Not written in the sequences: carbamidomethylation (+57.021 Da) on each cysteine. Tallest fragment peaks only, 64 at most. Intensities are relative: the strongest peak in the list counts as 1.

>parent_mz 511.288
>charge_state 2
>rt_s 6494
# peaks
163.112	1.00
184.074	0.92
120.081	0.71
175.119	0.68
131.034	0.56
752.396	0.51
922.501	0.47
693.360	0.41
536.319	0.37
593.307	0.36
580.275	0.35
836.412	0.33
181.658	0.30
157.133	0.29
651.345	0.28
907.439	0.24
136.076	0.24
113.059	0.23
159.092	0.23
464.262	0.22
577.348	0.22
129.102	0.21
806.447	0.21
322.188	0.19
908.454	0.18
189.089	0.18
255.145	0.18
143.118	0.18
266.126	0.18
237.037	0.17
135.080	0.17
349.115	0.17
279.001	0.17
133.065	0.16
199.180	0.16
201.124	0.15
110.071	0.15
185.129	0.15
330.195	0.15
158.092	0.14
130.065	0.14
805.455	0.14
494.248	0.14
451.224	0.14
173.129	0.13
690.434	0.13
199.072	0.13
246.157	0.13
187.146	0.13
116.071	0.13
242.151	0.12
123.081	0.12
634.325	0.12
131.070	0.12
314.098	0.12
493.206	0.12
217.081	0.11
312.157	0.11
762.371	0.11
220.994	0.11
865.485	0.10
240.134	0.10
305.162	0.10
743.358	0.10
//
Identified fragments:
120.081,F immonium
175.119,y1
752.396,y6
922.501,y8
536.319,y4
651.345,y5
129.102,a2
322.188,y2
158.092,y1-NH3
634.325,y5-NH3
865.485,y7
305.162,y2-NH3
Sequence: VGLTDLTFR
Chance of being right: 99%
Elemental formula: C46H76N12O14; Intensity explained: 26%; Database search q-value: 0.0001; From protein: Beta sliding clamp (dnaN, P9WNU1); Protein positions: 8-16

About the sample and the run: Species of origin: Mycobacterium tuberculosis H37Rv. Proteins were cut into peptides with trypsin. Run on Orbitrap Eclipse.